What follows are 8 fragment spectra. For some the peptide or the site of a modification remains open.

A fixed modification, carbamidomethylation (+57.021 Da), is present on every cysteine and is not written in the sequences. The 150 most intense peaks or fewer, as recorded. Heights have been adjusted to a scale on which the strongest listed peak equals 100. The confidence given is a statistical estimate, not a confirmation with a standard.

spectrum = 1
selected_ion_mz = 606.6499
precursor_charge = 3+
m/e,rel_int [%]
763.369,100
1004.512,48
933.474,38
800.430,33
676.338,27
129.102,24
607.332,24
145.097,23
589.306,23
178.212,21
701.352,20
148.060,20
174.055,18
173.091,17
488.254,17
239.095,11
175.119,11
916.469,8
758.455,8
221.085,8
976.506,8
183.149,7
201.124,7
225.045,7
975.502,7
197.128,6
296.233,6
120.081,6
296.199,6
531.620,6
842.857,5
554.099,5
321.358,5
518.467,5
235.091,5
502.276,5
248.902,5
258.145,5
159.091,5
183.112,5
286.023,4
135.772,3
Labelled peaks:
175.119: y1 +R
502.276: y4 +QAQ
589.306: y5 +S
676.338: y6 +S
763.369: y7 +S
933.474: y9 +GL
1004.512: y10 +A
173.091: b2 +TA
701.352: b8
145.097: a2
183.112: internal LS-18
201.124: internal LS
258.145: internal GLS
First choice: TAAGATDLLAGLSSSQAQR, probability 99%
Mods: none
Elemental formula: C74H128N24O29
Calculated monoisotopic mass: 1816.9279 Da
Precursor mass error: -0.0 ppm
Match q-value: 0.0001
Observed mass: 1816.928 Da
Residues whose order the peaks leave open: T1-A2, A3-L8, G11-L12, Q16-Q18

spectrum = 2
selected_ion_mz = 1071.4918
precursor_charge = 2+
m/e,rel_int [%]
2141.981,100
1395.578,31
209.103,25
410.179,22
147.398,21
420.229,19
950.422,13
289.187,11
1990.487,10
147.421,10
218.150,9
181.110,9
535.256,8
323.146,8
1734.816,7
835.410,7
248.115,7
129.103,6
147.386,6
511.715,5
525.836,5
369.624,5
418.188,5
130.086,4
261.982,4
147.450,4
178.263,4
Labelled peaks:
218.150: y2 +AK
289.187: y3 +A
420.229: y4 +M
535.256: y5 +D
209.103: b2 +HA
323.146: b4 +GG
410.179: b5 +S
835.410: b10
950.422: b11 +D
1395.578: b16
129.103: y1-18
130.086: y1-17
248.115: b3-18
181.110: a2
2141.981: p
First choice: HAGGSPSAGIDGDSGEIVDMAAK, probability 90%
Mods: none
Elemental formula: C87H140N26O35S
Calculated monoisotopic mass: 2140.9695 Da
Precursor mass error: -0.2 ppm
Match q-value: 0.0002
From protein: T-complex protein 1 subunit gamma (LOC113503333, A0A7E5WJN2)
Observed mass: 2140.969 Da
Residues whose order the peaks leave open: H1-A2, P6-I10, G12-E16, I17-V18, A22-K23

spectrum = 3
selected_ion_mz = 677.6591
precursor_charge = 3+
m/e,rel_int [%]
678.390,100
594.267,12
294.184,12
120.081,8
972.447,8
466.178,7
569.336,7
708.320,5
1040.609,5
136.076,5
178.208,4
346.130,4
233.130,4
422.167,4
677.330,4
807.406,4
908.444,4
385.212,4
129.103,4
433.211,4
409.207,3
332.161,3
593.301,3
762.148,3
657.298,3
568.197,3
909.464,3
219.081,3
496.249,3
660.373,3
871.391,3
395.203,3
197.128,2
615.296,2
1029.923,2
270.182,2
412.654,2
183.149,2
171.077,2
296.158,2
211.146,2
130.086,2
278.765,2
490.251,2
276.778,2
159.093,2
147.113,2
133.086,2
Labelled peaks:
147.113: y1 +K
395.203: y3 +TM(ox)
657.298: y5 +FD
871.391: y7 +VD
972.447: y8 +T
346.130: b3 +TDE
615.296: b6 +LGV
129.103: y1-18
130.086: y1-17
593.301: y5-64
908.444: y8-64
270.182: internal LGV
120.081: Imm-F
136.076: Imm-Y
First choice: TDELGVPYAITVDFDTM(ox)K, probability 90%
Mods: oxidation on M17
Elemental formula: C90H139N19O32S
Calculated monoisotopic mass: 2029.9554 Da
Precursor mass error: +0.0 ppm
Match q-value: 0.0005
From protein: Glycine--tRNA ligase (LOC113494610, A0A7E5VKI3)
Observed mass: 2029.955 Da
Residues whose order the peaks leave open: T1-E3, L4-V6, P7-I10, V12-D13, F14-D15, T16-M17

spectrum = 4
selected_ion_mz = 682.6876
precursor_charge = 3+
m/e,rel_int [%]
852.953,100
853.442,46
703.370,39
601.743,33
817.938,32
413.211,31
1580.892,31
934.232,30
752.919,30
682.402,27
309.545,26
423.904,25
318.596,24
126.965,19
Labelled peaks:
703.370: y14^2
752.919: y15^2 +V
852.953: y17^2 +AE
413.211: b4
First choice: (ac)-AEVAEVSTSSASELLAAGRR, probability 60%
Observed mass: 2045.041 Da

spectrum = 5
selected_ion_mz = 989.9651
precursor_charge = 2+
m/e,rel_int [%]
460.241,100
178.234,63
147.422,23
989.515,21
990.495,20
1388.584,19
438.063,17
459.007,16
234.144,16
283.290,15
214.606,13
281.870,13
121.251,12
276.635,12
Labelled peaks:
234.144: y2 +SK
460.241: y4 +PE
1388.584: b13-18
First choice: SLLEHSGESSYESLPESK, probability 60%
Observed mass: 1977.916 Da

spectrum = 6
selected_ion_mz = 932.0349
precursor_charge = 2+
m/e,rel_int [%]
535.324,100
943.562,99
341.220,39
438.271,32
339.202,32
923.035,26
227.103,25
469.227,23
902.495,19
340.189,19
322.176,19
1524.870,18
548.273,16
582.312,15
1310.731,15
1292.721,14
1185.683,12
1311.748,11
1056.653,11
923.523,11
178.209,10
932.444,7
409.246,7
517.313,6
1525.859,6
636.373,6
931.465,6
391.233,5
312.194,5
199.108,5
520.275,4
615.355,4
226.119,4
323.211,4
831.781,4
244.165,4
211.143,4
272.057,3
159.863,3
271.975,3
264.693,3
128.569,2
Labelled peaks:
244.165: y2 +PK
341.220: y3 +P
438.271: y4 +P
535.324: y5 +P
636.373: y6 +T
943.562: y9 +PPI
1056.653: y10 +L
1185.683: y11 +E
1524.870: y14 +PEI
226.119: b2 +QP
339.202: b3 +L
323.211: y3-18
322.176: b3-17
548.273: b5-17
902.495: b8-18
1310.731: b12-18
923.035: p-18^2
923.523: p-17^2
199.108: internal TP
211.143: internal PL
227.103: internal PE
312.194: internal PIT
340.189: internal LPE
409.246: internal PPIT
469.227: internal PEIE
582.312: internal PEIEL
First choice: QPLPEIELPPITPPPPK, probability 99%
Mods: none
Elemental formula: C89H143N19O24
Calculated monoisotopic mass: 1862.0553 Da
Precursor mass error: -0.0 ppm
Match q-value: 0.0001
From protein: phosphatidate phosphatase (LOC113496963, A0A7E5VVL8)
Observed mass: 1862.055 Da
Residues whose order the peaks leave open: Q1-P2, P4-I6, P9-I11, P16-K17

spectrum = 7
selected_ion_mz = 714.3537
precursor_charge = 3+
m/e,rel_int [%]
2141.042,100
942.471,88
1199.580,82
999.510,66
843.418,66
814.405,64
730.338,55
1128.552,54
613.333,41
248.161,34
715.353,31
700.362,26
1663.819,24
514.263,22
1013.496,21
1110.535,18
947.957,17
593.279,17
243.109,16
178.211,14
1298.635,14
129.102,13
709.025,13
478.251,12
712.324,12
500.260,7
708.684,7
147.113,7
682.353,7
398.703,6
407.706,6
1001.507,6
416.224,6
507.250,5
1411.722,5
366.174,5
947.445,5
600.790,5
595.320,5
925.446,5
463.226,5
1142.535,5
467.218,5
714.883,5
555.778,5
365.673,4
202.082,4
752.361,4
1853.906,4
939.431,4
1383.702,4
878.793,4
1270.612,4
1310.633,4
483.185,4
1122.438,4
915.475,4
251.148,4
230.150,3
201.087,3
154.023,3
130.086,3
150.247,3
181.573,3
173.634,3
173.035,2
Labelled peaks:
147.113: y1 +K
248.161: y2 +T
478.251: y4 +TE
593.279: y5 +D
730.338: y6 +H
365.673: y6^2
843.418: y7 +L
999.510: y9 +GV
500.260: y9^2
1128.552: y10 +E
514.263: b4
613.333: b5 +V
700.362: b6 +S
814.405: b7 +N
407.706: b7^2
942.471: b8 +Q
1013.496: b9 +A
507.250: b9^2
1142.535: b10 +E
1298.635: b12 +GV
1411.722: b13 +L
1663.819: b15 +HD
947.445: b17^2 +TE
129.102: y1-18
130.086: y1-17
230.150: y2-18
712.324: y6-18
1110.535: y10-18
555.778: y10-18^2
1310.633: y12-17
595.320: b5-18
682.353: b6-18
398.703: b7-18^2
925.446: b8-17
463.226: b8-17^2
708.684: p-17^3
2141.042: p
201.087: internal AE
202.082: internal SN
243.109: internal NQ
251.148: internal LH
483.185: internal HDTE
709.025: p-17^3 13C
First choice: ERVEVSNQAEGVLHDTETK, probability 98%
Mods: none
Elemental formula: C88H145N27O35
Calculated monoisotopic mass: 2140.0396 Da
Precursor mass error: -0.2 ppm
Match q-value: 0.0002
Observed mass: 2140.039 Da
Residues whose order the peaks leave open: E1-E4, G11-V12, T16-E17

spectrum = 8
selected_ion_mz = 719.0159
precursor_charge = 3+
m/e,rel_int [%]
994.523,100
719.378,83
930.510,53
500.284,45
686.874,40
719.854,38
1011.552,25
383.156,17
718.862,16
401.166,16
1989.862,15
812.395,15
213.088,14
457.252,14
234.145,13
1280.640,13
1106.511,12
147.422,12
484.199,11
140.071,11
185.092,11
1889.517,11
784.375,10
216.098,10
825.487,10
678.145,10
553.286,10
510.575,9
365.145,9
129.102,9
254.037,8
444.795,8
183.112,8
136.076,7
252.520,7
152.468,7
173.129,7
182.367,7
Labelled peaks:
500.284: y4
784.375: y6 +M(ox)H
994.523: y8 +PL
1280.640: y11 +GTQ
812.395: y14^2 +DDL
129.102: y1-18
553.286: y9-17^2
213.088: b2-18
401.166: b4-18
First choice: ETTSIDDLGTQPLM(ox)HPQQK, probability 90%
Mods: oxidation on M14
Elemental formula: C90H147N25O34S
Calculated monoisotopic mass: 2154.0263 Da
Precursor mass error: -0.2 ppm
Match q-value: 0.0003
From protein: Succinate dehydrogenase assembly factor 4, mitochondrial (LOC113493475, A0A7E5VGA6)
Observed mass: 2154.026 Da
Residues whose order the peaks leave open: E1-I5, D6-L8, G9-Q11, P12-L13, M14-H15, P16-K19

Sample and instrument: The study's record names Spodoptera frugiperda and Trichoplusia ni. The enzyme used for digestion was trypsin. Charge deconvolution was applied to those fragments whose charge was readable.